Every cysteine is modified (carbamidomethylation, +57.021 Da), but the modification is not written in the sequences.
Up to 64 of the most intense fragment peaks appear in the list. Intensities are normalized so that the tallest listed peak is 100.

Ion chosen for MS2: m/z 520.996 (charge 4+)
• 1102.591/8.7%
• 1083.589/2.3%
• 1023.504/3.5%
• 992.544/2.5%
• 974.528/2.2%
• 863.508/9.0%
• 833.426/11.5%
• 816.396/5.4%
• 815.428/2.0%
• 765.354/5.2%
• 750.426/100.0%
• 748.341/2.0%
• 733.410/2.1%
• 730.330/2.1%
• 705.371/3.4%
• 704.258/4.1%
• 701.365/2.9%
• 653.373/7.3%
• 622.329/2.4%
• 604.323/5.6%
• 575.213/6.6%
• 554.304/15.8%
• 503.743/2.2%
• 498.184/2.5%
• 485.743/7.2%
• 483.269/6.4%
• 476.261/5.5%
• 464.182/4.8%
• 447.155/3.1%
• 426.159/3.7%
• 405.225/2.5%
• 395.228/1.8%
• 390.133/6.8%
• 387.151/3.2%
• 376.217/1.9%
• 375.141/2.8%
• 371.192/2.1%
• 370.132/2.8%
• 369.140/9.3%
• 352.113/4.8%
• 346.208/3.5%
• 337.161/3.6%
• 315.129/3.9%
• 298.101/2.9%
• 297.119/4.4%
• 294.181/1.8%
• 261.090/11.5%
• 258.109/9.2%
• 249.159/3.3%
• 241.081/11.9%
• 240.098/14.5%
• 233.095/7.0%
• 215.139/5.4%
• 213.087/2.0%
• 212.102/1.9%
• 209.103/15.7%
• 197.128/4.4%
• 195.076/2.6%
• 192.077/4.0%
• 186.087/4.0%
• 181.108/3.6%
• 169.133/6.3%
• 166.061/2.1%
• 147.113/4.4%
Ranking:
1) MEEGQEQEQEIPVAHAQK: firm
Mods: none
Theoretical neutral mass: 2079.9531 Da
Explained intensity: 71%
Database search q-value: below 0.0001
Source protein: BTB domain-containing protein (SMACR_07310, A0A8S8ZHR1)
Protein's organism: Sordaria macrospora
Measured neutral mass: 2079.955 Da
Order taken from the database: M1-E2, Q7-Q9, A16-Q17
Identified fragments: 147.113 y1; 346.208 y3; 483.269 y4; 554.304 y5; 653.373 y6; 750.426 y7; 863.508 y8; 992.544 y9; 261.090 b2; 390.133 b3; 447.155 b4; 575.213 b5; 704.258 b6; 1102.591 y10-H2O; 233.095 a2; 169.133 int PV-CO; 181.108 int AH-CO; 186.087 int GQ; 197.128 int PV; 209.103 int AH; 240.098 int QE-H2O; 258.109 int QE; 297.119 int EGQ-H2O; 315.129 int EGQ; 337.161 int HAQ; 369.140 int EQE-H2O; 371.192 int QEI; 387.151 int EQE; 405.225 int PVAH; 476.261 int PVAHA; 604.323 int PVAHAQ

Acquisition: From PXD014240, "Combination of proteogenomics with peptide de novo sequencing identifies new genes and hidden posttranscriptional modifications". The sample comes from Sordaria macrospora. Conditions of this sample: strain: R19027 (wild type); genotype: wild type; genome: PRJNA391581; material: mycelium; time: 7 days; medium: BMM liquid medium; method: trypsin digestion, pH 8. Digested with trypsin.